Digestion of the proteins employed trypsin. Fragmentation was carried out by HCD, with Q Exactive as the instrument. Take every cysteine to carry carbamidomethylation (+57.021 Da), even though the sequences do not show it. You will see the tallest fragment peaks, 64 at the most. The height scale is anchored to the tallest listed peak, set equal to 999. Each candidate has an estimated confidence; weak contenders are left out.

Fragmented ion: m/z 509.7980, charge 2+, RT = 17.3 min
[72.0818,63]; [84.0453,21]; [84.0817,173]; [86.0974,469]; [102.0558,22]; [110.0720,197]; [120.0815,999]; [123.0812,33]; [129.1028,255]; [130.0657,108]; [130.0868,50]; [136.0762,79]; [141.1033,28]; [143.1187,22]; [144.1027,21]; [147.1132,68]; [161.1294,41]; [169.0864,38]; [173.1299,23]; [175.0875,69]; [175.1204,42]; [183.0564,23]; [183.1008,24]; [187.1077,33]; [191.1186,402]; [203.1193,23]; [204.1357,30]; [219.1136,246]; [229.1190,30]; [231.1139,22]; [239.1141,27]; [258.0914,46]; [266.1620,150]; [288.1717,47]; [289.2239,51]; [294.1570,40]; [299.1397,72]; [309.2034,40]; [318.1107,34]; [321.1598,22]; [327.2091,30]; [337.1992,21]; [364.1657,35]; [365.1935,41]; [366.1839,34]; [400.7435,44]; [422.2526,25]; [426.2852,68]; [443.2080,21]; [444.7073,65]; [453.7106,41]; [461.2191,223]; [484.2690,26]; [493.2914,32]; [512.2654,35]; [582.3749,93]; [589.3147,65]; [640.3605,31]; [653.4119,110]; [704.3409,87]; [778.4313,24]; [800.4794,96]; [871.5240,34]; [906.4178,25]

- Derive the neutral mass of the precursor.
  Mass (neutral) 1017.581 Da, computed as (m/z − 1.00728) × 2.

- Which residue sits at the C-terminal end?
  Lysine, K.

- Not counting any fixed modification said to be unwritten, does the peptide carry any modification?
  None.

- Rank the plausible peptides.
  FAFAGIHKK (99%)

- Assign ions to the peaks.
  120.0815 [immonium F], 86.0974 [immonium L/I], 191.1186 [a2], 129.1028 [y1-18], 219.1136 [b2], 110.0720 [immonium H], 84.0817 [immonium K-17], 266.1620 [int. HK], 653.4119 [y6], 800.4794 [y7], 582.3749 [y5], 147.1132 [y1], 589.3147 [b6-18], 130.0868 [y1-17], 400.7435 [y7(2+)], 366.1839 [b3], 871.5240 [y8], 327.2091 [y6(2+)]

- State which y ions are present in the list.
  y1, y5, y6, y7 and y8.

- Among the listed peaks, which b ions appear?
  b2 and b3.

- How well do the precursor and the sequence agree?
  With a calculated m/z of 509.7953, the error comes to +5.4 ppm.

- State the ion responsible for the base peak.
  mz=120.0815; ion=immonium F; description=the immonium ion of phenylalanine